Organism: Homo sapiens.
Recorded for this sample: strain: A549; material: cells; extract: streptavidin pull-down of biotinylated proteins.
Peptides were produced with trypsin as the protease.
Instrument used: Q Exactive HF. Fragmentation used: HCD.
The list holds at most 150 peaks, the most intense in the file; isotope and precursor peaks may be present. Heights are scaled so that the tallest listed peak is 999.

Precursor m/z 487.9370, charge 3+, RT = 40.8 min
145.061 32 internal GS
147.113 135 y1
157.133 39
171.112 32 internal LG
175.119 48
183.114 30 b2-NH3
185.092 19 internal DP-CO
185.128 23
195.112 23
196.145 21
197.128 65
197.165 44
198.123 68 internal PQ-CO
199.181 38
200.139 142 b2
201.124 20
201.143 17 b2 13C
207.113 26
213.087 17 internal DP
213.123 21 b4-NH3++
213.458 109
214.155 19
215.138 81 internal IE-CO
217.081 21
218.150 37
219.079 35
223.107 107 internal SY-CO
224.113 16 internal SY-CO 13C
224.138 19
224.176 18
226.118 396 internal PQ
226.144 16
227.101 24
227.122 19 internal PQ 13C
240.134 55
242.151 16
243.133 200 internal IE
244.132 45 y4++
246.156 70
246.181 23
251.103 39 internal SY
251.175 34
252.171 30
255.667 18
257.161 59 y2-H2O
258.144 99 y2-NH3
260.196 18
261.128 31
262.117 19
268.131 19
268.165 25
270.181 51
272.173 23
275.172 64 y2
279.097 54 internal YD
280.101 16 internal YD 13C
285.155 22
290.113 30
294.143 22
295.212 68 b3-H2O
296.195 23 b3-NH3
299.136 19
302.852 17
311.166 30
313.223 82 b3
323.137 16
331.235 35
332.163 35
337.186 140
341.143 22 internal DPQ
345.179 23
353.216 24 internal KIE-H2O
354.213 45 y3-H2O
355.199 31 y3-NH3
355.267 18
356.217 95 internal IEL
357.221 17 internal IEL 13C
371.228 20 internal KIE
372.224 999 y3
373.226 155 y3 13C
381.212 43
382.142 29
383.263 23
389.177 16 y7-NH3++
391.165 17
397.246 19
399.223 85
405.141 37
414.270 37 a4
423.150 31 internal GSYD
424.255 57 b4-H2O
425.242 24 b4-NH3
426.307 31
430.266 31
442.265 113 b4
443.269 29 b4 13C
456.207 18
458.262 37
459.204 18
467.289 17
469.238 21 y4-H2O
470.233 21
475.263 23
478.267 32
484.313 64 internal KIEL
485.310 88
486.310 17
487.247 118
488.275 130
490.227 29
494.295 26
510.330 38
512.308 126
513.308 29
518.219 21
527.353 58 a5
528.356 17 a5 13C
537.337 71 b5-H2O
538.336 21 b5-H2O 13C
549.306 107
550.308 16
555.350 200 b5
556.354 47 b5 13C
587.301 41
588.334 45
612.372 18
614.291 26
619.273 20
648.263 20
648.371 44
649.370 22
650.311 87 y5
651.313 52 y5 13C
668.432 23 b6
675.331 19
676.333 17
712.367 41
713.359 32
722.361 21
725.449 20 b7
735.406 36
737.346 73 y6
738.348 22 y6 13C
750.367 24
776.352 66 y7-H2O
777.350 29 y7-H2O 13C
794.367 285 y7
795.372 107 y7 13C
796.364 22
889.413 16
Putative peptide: AKIELLGSYDPQK (0.99)
Mods: none
Molecular formula: C66H108N16O21
Calculated mass: 1460.7875 Da
Organism: Homo sapiens
Order taken from the database: A1-K2
Probably co-isolated: KSEIEYYAM[Oxidation]LAK [z=3] - 218.150 = y2, 331.235 = y3, 345.179 = b3, 458.262 = b4, 478.267 = y4, 549.306 = y5, 587.301 = b5, 712.367 = y6, 750.367 = b6